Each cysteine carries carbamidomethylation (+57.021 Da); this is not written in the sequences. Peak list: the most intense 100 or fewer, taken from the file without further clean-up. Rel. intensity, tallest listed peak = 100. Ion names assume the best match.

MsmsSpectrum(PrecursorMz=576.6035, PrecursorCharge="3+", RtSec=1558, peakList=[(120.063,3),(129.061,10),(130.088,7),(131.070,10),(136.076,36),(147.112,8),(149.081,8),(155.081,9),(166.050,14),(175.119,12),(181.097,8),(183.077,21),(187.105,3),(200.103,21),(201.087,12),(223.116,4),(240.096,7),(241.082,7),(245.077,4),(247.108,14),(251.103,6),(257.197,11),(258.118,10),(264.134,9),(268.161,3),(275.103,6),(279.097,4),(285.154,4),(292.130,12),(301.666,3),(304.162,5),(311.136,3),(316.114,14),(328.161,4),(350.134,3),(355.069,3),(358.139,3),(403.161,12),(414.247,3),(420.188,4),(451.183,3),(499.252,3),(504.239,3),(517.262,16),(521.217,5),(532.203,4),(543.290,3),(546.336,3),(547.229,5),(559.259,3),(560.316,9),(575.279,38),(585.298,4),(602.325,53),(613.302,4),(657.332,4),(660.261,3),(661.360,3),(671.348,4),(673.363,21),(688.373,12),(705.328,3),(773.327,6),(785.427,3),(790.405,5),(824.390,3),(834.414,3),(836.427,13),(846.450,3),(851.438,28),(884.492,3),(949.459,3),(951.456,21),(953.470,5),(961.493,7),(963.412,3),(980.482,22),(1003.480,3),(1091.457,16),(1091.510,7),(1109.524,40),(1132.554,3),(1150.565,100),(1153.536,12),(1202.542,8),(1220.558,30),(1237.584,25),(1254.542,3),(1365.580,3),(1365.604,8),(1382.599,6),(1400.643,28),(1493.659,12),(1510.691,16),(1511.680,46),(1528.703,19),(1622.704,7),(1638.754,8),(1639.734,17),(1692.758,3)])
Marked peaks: y1 +K = 147.112, y4 +RQE = 560.316, y5 +Q = 688.373, y6 +Y = 851.438, y7 +E = 980.482, y8 +E = 1109.524, y9 +Q = 1237.584, y10 +Y = 1400.643, y11 +Q = 1528.703, b2 +AQ = 200.103, b3 +Q = 328.161, y1-NH3 = 130.088, y4-NH3 = 543.290, y5-NH3 = 671.348, y6-NH3 = 834.414, y8-H2O = 1091.510, y9-NH3 = 1220.558, y11-H2O = 1510.691, y11-NH3 = 1511.680, y12-H2O = 1638.754, y12-NH3 = 1639.734, b2-NH3 = 183.077, b3-NH3 = 311.136, QQY internal = 420.188, Imm-Y = 136.076
Proposed peptide: AQQYQEEYQRQEK, confident, 99%
Mods: none | Cleavages seen: 9 of 12 | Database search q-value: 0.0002 | Stretches of unproven order: A1-Q2, R10-E12

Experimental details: Protonema extracts; anti-GFP (GFP-Trap) immunoprecipitation of Citrine-tagged AARE; SDS-PAGE band excision or on-bead trypsin digestion, C18 StageTips; nanoLC-MS/MS on Orbitrap Q Exactive Plus; Mascot and MaxQuant label-free quantification. Conditions of this sample: organism: Physcomitrella patens. The proteins were cleaved with trypsin.